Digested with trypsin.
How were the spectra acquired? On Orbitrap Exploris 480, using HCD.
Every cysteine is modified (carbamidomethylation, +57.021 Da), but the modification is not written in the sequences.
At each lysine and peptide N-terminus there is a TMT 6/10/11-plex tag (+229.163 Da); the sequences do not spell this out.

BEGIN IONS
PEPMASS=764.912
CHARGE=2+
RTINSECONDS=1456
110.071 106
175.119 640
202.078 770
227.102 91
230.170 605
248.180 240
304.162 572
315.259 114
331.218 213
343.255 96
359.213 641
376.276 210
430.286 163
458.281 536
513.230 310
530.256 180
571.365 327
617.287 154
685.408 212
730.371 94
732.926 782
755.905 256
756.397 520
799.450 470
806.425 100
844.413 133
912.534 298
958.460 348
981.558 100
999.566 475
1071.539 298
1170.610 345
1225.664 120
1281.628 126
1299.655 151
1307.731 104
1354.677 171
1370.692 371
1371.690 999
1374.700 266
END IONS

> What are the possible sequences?
EVINNLSPEER - secure

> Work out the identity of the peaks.
y1 +R: 175.119
y2 +E: 304.162
y4 +PE: 530.256
y5 +S: 617.287
y6 +L: 730.371
y7 +N: 844.413
y8 +N: 958.460
y9 +I: 1071.539
y10 +V: 1170.610
b1 +E: 359.213
b2 +V: 458.281
b3 +I: 571.365
b4 +N: 685.408
b5 +N: 799.450
b6 +L: 912.534
b7 +S: 999.566
b9 +PE: 1225.664
y4-NH3: 513.230
b7-H2O: 981.558
a1: 331.218
a2: 430.286
precursor-H2O^2+: 755.905
precursor-NH3^2+: 756.397
internal PE: 227.102
intact tag: 230.170

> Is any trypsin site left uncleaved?
No, none.

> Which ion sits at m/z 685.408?
m/z: 685.408 | Ion: b4 | Description: the first 4 residues (EVIN), charge 1+

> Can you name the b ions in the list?
b1, b2, b3, b4, b5, b6, b7 and b9.